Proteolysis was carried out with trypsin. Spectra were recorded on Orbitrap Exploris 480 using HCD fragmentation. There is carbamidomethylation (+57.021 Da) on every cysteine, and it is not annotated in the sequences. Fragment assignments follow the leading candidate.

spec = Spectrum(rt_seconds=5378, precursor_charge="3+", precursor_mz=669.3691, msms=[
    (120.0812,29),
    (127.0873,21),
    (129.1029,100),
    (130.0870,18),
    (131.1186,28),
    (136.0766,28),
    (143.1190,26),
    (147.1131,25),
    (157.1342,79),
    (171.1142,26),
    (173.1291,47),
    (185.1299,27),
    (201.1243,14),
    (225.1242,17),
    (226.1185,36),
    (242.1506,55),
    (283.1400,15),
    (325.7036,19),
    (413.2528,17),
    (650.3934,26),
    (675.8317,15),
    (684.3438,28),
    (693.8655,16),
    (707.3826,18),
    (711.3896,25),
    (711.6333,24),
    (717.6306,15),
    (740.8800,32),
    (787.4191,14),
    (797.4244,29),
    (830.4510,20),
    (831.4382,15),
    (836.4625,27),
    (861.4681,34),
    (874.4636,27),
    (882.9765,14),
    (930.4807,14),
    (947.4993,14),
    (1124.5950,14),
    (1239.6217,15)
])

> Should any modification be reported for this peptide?
Yes. Modification(s): carbamylation on K3.

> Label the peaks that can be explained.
[(147.1131, "y1 +K"), (830.4510, "y7"), (1124.5950, "y9 +FF"), (1239.6217, "y10 +D"), (684.3438, "y11++ +Q"), (740.8800, "y12++ +L"), (797.4244, "y13++ +L"), (882.9765, "y14++ +K[+43.0058]"), (242.1506, "b2 +IQ"), (413.2528, "b3 +K[+43.0058]"), (129.1029, "y1-H2O"), (130.0870, "y1-NH3"), (675.8317, "y11-NH3++"), (874.4636, "y14-NH3++"), (225.1242, "b2-NH3"), (120.0812, "imm. F")]

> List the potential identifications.
IQK[+43.0058]LLQDFFNGRELNK
Posterior probability: 0.90
Other possibilities: none found

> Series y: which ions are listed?
y1, y7, y9, y10, y11, y12, y13 and y14.